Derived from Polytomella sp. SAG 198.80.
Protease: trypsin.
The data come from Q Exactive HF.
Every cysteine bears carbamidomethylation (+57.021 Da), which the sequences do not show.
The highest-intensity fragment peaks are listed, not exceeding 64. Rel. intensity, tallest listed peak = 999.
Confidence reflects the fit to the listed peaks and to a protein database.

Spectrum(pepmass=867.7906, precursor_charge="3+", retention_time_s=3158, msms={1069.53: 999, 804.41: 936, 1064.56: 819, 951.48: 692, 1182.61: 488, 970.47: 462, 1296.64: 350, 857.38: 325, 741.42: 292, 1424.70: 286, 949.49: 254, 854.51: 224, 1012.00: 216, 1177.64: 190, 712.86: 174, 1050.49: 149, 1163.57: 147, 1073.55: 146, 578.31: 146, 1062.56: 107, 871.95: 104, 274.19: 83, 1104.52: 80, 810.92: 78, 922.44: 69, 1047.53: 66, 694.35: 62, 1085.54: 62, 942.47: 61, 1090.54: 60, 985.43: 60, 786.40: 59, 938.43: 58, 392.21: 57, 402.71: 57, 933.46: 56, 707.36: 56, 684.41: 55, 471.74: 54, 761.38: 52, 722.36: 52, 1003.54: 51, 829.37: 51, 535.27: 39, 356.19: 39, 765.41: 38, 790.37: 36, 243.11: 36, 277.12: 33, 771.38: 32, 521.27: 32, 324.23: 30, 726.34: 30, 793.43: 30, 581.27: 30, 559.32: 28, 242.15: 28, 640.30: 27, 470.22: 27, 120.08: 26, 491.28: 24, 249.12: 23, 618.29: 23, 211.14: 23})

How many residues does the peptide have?
23 residues in total.

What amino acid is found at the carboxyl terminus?
K, that is, lysine.

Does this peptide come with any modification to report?
Negative.

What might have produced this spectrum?
FEIDTHNIVINQIIFPESVGTSK (confident, 99%)

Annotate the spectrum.
m/z 120.08: immonium F
m/z 242.15: QI internal
m/z 243.11: NQ internal
m/z 249.12: a2+
m/z 277.12: b2+
m/z 356.19: INQ internal
m/z 392.21: y4+
m/z 402.71: y8++
m/z 491.28: y5+
m/z 535.27: b9++
m/z 578.31: y6+
m/z 707.36: y7+
m/z 712.86: b12++
m/z 786.40: y8-H2O+
m/z 804.41: y8+
m/z 857.38: b7+
m/z 933.46: y9-H2O+
m/z 951.48: y9+
m/z 970.47: b8+
m/z 1047.53: y10-NH3+
m/z 1064.56: y10+
m/z 1069.53: b9+
m/z 1177.64: y11+
m/z 1182.61: b10+
m/z 1296.64: b11+
m/z 1424.70: b12+

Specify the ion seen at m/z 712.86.
The peak at m/z 712.86 belongs to b12++, i.e. the first 12 residues (FEIDTHNIVINQ), charge 2+.

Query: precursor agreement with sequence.
The calculated m/z comes out at 867.7901, for an error of +0.5 ppm.

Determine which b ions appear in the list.
b2, b7, b8, b9, b10, b11 and b12.

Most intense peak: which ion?
For m/z 1069.53, the assignment is b9+: the first 9 residues (FEIDTHNIV), charge 1+.